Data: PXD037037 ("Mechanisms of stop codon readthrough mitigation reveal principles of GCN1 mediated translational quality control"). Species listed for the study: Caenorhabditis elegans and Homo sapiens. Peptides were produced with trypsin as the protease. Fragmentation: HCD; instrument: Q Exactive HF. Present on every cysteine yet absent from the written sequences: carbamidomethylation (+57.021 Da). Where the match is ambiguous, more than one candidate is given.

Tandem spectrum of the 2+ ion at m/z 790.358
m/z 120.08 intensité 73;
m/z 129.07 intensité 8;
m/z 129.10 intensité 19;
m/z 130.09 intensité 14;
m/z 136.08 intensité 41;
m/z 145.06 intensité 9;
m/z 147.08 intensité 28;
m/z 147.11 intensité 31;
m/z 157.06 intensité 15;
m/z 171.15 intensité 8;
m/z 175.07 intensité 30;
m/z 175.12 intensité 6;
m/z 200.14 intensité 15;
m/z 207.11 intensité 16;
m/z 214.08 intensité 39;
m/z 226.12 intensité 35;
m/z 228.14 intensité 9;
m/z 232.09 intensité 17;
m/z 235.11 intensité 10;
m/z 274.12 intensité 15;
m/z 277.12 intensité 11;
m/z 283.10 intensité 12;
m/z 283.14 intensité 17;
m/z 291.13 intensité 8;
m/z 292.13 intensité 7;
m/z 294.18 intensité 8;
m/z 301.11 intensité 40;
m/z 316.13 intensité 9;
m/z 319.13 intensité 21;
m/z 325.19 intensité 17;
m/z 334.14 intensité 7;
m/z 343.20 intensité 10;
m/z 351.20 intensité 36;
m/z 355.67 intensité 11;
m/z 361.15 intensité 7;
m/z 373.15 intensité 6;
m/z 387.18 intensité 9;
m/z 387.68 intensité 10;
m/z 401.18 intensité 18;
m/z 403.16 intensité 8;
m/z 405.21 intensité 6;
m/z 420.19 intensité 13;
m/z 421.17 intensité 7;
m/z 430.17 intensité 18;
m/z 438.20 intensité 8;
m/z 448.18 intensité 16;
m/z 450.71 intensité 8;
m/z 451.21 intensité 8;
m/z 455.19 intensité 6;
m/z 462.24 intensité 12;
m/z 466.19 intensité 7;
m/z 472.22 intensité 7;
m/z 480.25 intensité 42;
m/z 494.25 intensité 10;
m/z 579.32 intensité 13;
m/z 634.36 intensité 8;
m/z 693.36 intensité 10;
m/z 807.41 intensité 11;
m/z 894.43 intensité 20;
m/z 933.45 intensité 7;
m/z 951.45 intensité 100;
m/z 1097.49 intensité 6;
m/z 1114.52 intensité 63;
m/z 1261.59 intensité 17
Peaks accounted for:
y1 +K: 147.11
y2 +F: 294.18
y3 +G: 351.20
y4 +E: 480.25
y5 +V: 579.32
y6 +N: 693.36
y7 +N: 807.41
y8 +S: 894.43
y9 +G: 951.45
y10 +Y: 1114.52
y11 +F: 1261.59
b2 +SS: 175.07
b3 +G: 232.09
b4 +S: 319.13
b5 +F: 466.19
y1-H2O: 129.10
y1-NH3: 130.09
y4-H2O: 462.24
y9-H2O: 933.45
y10-NH3: 1097.49
b2-H2O: 157.06
b3-H2O: 214.08
b4-H2O: 301.11
b5-H2O: 448.18
a2: 147.08
a4: 291.13
a5: 438.20
internal SG: 145.06
internal SF-CO: 207.11
internal SF: 235.11
internal GSF-H2O: 274.12
internal GSF: 292.13
internal SNN: 316.13
internal EGF: 334.14
internal GSNN: 373.15
internal GSFY: 455.19
immonium F: 120.08
immonium Y: 136.08
Plausible peptides:
1. SSGSFYGSNNVEGFK | 99%
PTMs: none
Elemental formula: C69H98N18O25
Monoisotopic mass: 1578.6951 Da
Explained intensity: 74%
Order taken from the database: none